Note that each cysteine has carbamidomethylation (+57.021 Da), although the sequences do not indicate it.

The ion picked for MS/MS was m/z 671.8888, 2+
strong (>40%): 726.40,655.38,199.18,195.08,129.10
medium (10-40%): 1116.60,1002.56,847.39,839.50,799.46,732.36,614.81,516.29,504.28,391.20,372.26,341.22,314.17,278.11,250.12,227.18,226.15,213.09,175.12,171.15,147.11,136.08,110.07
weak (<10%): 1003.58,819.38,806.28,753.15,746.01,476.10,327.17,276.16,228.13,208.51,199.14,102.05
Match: LLNYIAPGEPKK - confident, 99%
Modifications: none
Molecular formula: C63H103N15O17
Intensity explained: 64%
Cleavages seen: 7 of 11
Protein: Motility protein A (motA, P65410)
Species: Helicobacter pylori
Measured neutral mass: 1341.763 Da
Stretches of unproven order: P7-E9, P10-K11
Annotated peaks: 102.05 imm E, 129.10 y1-H2O, 136.08 imm Y, 147.11 y1, 199.18 a2, 226.15 PK internal, 227.18 b2, 228.13 LN internal, 250.12 NY-CO internal, 278.11 NY internal, 341.22 b3, 372.26 y3, 391.20 LNY internal, 504.28 b4, 655.38 y6, 726.40 y7, 839.50 y8, 1002.56 y9, 1116.60 y10

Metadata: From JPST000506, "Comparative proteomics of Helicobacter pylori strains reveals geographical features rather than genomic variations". The study profiles the whole proteomes of 7 Helicobacter pylori strains by LC-MS/MS. It searches the data against a non-redundant tryptic peptide database built from 52 sequenced H. pylori genomes, so that strains without a sequenced genome can also be analysed. Strains are clustered by proteome profile and compared with genome-based clustering, and phosphorylation sites are identified. The sample: organism: Helicobacter pylori. Proteolytic enzyme: trypsin.